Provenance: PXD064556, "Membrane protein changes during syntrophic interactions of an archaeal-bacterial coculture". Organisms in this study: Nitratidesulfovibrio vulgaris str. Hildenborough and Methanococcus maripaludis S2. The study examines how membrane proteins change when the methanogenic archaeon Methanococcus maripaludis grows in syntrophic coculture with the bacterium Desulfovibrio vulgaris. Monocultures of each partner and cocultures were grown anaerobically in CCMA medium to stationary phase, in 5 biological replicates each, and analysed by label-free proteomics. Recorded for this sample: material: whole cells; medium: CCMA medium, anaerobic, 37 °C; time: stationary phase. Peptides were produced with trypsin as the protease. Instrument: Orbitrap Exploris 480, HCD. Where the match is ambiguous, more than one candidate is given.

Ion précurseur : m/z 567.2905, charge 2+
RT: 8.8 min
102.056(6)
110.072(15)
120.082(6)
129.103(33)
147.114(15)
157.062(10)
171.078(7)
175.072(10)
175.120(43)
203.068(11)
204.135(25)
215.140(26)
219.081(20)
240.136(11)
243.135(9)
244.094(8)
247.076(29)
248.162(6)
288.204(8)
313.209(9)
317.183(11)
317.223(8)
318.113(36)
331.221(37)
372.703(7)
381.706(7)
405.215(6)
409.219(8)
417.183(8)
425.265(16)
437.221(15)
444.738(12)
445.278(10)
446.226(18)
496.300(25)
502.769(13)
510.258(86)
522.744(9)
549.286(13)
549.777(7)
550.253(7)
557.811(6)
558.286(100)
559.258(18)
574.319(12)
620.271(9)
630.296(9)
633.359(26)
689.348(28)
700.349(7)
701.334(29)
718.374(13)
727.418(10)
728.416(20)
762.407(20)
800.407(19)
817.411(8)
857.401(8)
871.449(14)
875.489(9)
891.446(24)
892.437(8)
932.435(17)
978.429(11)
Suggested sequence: ELEEHAHLR
Certainty: 0.99
PTMs: none; Elemental formula: C48H76N16O16; Precursor error: +3.5 ppm; Explained intensity: 37%; Source protein: Acetyltransferase, GNAT family (DVU_2970, Q726Y6); Taxon: Nitratidesulfovibrio vulgaris; Observed mass: 1132.566 Da; Order not fixed by the main ion series: none
Fragment ions: 175.120 is y(1), 288.204 is y(2), 425.265 is y(3), 496.300 is y(4), 633.359 is y(5), 317.183 is y(5)++, 762.407 is y(6), 381.706 is y(6)++, 891.446 is y(7), 446.226 is y(7)++, 502.769 is y(8)++, 243.135 is b(2), 372.703 is y(6)-H2O++, 437.221 is y(7)-H2O++, 620.271 is b(5)-H2O, 102.056 is a(1), 215.140 is a(2), 558.286 is parent-H2O++, 110.072 is H immonium
Another precursor seems to contribute: SDDQDEGAIGK, 2+, precursor 567.75. Ions: 147.114 is y(1), 203.068 is b(2), 204.135 is y(2), 445.278 is y(5), 574.319 is y(6), 689.348 is y(7), 817.411 is y(8), 932.435 is y(9)